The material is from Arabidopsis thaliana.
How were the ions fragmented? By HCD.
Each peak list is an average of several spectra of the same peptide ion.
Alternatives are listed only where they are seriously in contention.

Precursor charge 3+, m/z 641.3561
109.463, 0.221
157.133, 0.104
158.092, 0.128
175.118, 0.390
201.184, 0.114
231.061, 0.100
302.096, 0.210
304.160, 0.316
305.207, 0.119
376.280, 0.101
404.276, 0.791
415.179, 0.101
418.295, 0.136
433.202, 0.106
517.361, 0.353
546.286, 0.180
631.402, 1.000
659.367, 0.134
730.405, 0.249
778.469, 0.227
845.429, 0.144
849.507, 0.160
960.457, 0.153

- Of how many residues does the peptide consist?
  Length: 14 residues.

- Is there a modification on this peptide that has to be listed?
  Yes, an iTRAQ 8-plex tag on the N-terminus.

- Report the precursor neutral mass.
  1921.046 Da [(m/z − 1.00728) × 3].

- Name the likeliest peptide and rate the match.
  (itraq8)-VLNFAIDDAILEER
Conf.: 0.99

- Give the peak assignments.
  158.092 y1-NH3
175.118 y1
231.061 DD internal
302.096 DDA internal
304.160 y2
305.207 whole tag
376.280 a1
404.276 b1
415.179 AIDD internal
433.202 y3
517.361 b2
546.286 y4
631.402 b3
659.367 y5
730.405 y6
778.469 b4
845.429 y7
849.507 b5
960.457 y8

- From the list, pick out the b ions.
  b1, b2, b3, b4 and b5.

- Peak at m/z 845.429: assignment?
  It is y7 at m/z 845.429: the last 7 residues (DAILEER), charge 1+.

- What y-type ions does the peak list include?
  y1, y2, y3, y4, y5, y6, y7 and y8.